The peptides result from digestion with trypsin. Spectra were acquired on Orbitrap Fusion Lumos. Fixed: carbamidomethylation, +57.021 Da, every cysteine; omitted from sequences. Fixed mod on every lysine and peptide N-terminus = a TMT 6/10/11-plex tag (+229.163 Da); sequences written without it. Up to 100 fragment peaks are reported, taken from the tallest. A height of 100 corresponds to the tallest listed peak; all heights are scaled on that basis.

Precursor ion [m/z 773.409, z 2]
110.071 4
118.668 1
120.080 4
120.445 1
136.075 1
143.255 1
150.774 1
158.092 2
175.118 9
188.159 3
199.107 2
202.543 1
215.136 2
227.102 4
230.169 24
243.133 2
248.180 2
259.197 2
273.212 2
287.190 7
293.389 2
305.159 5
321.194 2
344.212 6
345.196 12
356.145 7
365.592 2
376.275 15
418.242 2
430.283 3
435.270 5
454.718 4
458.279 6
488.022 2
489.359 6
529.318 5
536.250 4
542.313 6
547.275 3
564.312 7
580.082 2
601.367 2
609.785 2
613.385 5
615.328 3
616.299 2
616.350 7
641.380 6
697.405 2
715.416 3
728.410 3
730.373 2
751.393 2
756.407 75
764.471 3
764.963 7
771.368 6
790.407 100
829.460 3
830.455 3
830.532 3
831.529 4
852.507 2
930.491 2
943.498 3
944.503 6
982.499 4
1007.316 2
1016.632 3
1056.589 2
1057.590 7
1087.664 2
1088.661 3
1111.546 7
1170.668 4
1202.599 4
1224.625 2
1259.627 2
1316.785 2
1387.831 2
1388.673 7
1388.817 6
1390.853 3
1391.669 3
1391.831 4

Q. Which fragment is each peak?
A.
175.12,y1
435.27,y3
564.31,y4
790.41,y6
1202.60,y10
1259.63,y11
287.19,b1
344.21,b2
542.31,b4
641.38,b5
756.41,b6
982.50,b8
1111.55,b9
1224.63,b10
158.09,y1-NH3
305.16,y2-NH3
418.24,y3-NH3
259.20,a1
613.39,a5
728.41,a6
199.11,internal PT
215.14,internal EL-CO
227.10,internal PE
243.13,internal EL
356.15,internal PEE
616.30,internal PEELF
120.08,F immonium
230.17,whole tag

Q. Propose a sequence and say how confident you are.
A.
1. GGPTVDPEELFR: secure, 99%
Likely co-fragmented peptide: DLASVNNLLK, 2+, precursor 772.97. Ions: y1 376.28, b2 458.28, y2 489.36, b3 529.32, b4 616.35, b5 715.42, b6 829.46, y5 830.53, b7 943.50, y7 1016.63, b8 1056.59, y8 1087.66